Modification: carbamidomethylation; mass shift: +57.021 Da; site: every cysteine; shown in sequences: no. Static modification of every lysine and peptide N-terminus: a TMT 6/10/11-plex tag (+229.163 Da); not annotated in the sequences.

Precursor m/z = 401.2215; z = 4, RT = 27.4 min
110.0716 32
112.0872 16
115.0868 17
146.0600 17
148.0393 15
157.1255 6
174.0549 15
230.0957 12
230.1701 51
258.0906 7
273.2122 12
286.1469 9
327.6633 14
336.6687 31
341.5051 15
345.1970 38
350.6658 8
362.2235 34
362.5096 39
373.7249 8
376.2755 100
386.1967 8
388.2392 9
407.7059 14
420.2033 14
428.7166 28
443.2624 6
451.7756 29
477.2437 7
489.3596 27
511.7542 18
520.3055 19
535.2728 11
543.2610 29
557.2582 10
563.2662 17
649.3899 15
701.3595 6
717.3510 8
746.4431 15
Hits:
1. DW(+31.99)HRPCLK (highly likely)
Modified residues: dioxidation on W2
Elemental formula: C65[13C]8H114N18[15N]2O18S
Calculated monoisotopic mass: 1600.8550 Da
Mass error: +1.2 ppm
Measured neutral mass: 1600.857 Da
Order taken from the database: none
Peak identities: imm(H) 110.0716, imm(R-NH3) 112.0872, PC-CO internal 230.0957, whole tag 230.1701, PC internal 258.0906, b4^3 286.1469, b1 345.1970, b3^2 350.6658, y4^2 373.7249, y1 376.2755, b4-NH3^2 420.2033, b4^2 428.7166, y5-NH3^2 443.2624, y5^2 451.7756, b5^2 477.2437, y2 489.3596, y6^2 520.3055, a2 535.2728, b6^2 557.2582, b2 563.2662, y3 649.3899, y4 746.4431

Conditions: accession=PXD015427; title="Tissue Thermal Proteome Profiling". Sample organism: Rattus norvegicus. The protease here was trypsin. The instrument in this experiment was Q Exactive; ions were fragmented by HCD.